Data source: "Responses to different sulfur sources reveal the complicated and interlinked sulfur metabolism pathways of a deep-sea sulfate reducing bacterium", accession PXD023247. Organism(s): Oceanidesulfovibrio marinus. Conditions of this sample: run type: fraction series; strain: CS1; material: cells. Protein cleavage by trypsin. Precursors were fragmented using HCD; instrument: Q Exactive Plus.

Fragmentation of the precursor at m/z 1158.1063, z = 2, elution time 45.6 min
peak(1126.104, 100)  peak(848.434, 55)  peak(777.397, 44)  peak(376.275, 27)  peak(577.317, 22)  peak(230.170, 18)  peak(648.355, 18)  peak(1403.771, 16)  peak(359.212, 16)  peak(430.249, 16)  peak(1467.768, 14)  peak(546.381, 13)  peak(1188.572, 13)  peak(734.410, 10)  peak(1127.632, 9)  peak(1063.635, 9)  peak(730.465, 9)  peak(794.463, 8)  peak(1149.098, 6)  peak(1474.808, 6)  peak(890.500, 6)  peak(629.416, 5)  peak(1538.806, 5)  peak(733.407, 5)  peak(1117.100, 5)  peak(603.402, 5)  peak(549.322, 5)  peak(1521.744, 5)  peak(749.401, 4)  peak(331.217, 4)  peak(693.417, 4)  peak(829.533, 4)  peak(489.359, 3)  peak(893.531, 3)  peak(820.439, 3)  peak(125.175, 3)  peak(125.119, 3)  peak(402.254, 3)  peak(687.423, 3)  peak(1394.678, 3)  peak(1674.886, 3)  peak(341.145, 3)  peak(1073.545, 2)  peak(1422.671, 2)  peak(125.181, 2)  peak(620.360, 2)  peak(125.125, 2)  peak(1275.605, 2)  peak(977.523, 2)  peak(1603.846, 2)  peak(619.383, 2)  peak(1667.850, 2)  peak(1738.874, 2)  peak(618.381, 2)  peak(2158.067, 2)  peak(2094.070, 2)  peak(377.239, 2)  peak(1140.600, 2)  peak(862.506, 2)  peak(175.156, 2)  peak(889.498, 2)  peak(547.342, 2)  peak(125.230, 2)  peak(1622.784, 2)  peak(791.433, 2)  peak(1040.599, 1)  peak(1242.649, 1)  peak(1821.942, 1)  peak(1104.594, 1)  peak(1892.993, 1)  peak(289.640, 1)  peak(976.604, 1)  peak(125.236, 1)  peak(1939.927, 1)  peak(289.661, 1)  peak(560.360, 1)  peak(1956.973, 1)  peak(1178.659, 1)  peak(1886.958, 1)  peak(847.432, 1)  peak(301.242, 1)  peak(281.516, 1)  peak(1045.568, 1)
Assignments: 376.275 (y1+), 489.359 (y2+), 546.381 (y3+), 693.417 (y4+), 794.463 (y5+), 893.531 (y6+), 1040.599 (y7+), 1127.632 (y8+), 1242.649 (y9+), 1467.768 (y11+), 1538.806 (y12+), 1667.850 (y13+), 1738.874 (y14+), 359.212 (b1+), 430.249 (b2+), 577.317 (b3+), 648.355 (b4+), 777.397 (b5+), 848.434 (b6+), 1073.545 (b8+), 1188.572 (b9+), 1275.605 (b10+), 1422.671 (b11+), 1521.744 (b12+), 1622.784 (b13+), 1939.927 (b16+), 629.416 (y4-CH4SO+), 730.465 (y5-CH4SO+), 829.533 (y6-CH4SO+), 976.604 (y7-CH4SO+), 1063.635 (y8-CH4SO+), 1178.659 (y9-CH4SO+), 1403.771 (y11-CH4SO+), 1474.808 (y12-CH4SO+), 1603.846 (y13-CH4SO+), 1674.886 (y14-CH4SO+), 1892.993 (y16-CH4SO+), 331.217 (a1+), 402.254 (a2+), 549.322 (a3+), 620.360 (a4+), 749.401 (a5+), 820.439 (a6+), 1394.678 (a11+), 1126.104 (parent-CH4SO++), 1149.098 (parent-H2O++), 341.145 (int(PQD)), 230.170 (tag ion)
Hits:
#1 [TMT6plex]-EAFAEAPQDSFVTM[Oxidation]GIK[TMT6plex] - 99%
Chemical formula: C98[13C]8H165N21[15N]2O32S
Calculated mass: 2314.1921 Da
Precursor error: +2.6 ppm
Cleavages seen: 15 of 16
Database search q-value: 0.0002
Taxon: Oceanidesulfovibrio marinus
Neutral mass: 2314.198 Da
Order not shown by the fragments: P7-Q8